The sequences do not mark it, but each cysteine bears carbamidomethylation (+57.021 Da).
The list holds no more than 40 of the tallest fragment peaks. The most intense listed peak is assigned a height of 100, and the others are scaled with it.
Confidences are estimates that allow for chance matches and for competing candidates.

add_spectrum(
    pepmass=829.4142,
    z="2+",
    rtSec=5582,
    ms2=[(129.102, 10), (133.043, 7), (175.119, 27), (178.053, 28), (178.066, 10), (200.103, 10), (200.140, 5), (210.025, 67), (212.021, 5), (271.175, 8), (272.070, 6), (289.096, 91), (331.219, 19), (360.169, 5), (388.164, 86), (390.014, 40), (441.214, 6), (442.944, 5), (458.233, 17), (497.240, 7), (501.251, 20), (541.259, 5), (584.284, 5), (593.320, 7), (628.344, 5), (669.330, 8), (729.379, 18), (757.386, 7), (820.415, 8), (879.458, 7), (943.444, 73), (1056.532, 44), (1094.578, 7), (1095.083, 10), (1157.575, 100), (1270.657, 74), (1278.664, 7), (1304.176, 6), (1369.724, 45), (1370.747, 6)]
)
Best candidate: CQVITLGEEVAGPER (prob. 99%)
PTMs: only the fixed ones; Molecular formula: C69H116N20O25S; Mass error: -0.2 ppm; Explained intensity: 68%; Bonds covered: 9 of 14; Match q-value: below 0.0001; Organism: Pseudomonas aeruginosa
Assignments: {"175.119": "y1", "458.233": "y4", "628.344": "y6", "757.386": "y7", "943.444": "y9", "1056.532": "y10", "1157.575": "y11", "1270.657": "y12", "1369.724": "y13", "289.096": "b2", "388.164": "b3", "501.251": "b4", "441.214": "y4-NH3", "272.070": "b2-NH3", "584.284": "b5-H2O", "133.043": "a1", "360.169": "a3", "820.415": "precursor-H2O++"}

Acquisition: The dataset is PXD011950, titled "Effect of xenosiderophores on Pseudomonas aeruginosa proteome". In terms of species, the sample is from Pseudomonas aeruginosa PAO1. Experimental condition: strain: PAO1; material: cell lysate; medium: iron-starvation medium. The proteins underwent trypsin digestion. What were the spectra measured on? Q Exactive.